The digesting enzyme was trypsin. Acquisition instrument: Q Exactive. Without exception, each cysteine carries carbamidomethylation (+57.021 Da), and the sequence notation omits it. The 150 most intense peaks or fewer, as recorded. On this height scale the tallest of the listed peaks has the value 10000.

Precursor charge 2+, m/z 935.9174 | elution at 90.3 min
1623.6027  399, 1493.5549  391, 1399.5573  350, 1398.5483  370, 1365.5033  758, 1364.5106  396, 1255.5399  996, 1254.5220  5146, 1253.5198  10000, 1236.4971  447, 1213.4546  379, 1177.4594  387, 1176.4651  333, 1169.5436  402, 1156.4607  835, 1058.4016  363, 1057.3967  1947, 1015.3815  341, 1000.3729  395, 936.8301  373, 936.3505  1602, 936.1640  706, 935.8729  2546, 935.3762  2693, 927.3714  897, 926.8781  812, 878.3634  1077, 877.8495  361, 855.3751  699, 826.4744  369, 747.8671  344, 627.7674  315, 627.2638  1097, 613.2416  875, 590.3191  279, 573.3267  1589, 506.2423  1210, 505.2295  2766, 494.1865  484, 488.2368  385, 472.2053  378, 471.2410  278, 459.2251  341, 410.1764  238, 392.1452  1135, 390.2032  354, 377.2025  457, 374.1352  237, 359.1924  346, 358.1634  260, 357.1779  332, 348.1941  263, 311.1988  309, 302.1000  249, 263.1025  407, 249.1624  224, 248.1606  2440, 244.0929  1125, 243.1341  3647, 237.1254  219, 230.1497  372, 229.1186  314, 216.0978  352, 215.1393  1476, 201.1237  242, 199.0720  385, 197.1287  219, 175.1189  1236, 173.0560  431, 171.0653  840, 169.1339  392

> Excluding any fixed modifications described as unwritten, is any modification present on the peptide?
No, none to report.

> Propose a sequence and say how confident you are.
LEFDIPVGTNGDCYDR (confidence 0.99)

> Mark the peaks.
mz,ion
169.1339,int PV-CO
173.0560,int GD
175.1189,y1
197.1287,int PV
201.1237,int DI-CO
215.1393,a2
216.0978,int TN
229.1186,int DI
243.1341,b2
263.1025,int FD
374.1352,int EFD-H2O
390.2032,b3
392.1452,int EFD
505.2295,b4
613.2416,y4
627.2638,y11(2+)
627.7674,y11(2+) iso1
1000.3729,y8
1057.3967,y9
1058.4016,y9 iso1
1156.4607,y10
1236.4971,y11-NH3
1253.5198,y11
1254.5220,y11 iso1

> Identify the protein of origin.
NADH dehydrogenase subunit 7 (nad7, Q3S278, Thalassiosira pseudonana), residues 249 to 264.

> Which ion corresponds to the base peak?
Assignment for m/z 1253.5198: y11, i.e. the last 11 residues (PVGTNGDCYDR), charge 1+.